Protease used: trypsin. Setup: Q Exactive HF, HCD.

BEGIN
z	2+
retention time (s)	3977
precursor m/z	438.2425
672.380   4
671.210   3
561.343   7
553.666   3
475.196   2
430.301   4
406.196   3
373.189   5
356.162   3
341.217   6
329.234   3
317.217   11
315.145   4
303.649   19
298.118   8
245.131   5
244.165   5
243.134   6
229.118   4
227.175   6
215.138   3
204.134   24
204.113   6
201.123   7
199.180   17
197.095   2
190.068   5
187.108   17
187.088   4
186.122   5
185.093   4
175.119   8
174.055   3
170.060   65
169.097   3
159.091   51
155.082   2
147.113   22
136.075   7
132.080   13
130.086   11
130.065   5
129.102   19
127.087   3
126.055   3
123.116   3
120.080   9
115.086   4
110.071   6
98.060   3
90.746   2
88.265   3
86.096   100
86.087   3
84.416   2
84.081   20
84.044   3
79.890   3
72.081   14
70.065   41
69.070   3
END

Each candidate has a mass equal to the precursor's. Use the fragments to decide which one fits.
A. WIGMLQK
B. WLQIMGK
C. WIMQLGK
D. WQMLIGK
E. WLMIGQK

D = WQMLIGK.

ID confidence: confident, 99%
Peak identities:
84.044 → imm(Q-17)
84.081 → imm(K-17)
86.096 → imm(L/I)
129.102 → y1-18
130.086 → y1-17
147.113 → y1
159.091 → imm(W)
186.122 → y2-18
187.108 → y2-17
199.180 → internal-LI-28
204.134 → y2
227.175 → internal-LI
245.131 → internal-ML
298.118 → b2-17
315.145 → b2
317.217 → y3
373.189 → internal-QML
430.301 → y4
561.343 → y5
672.380 → y6-17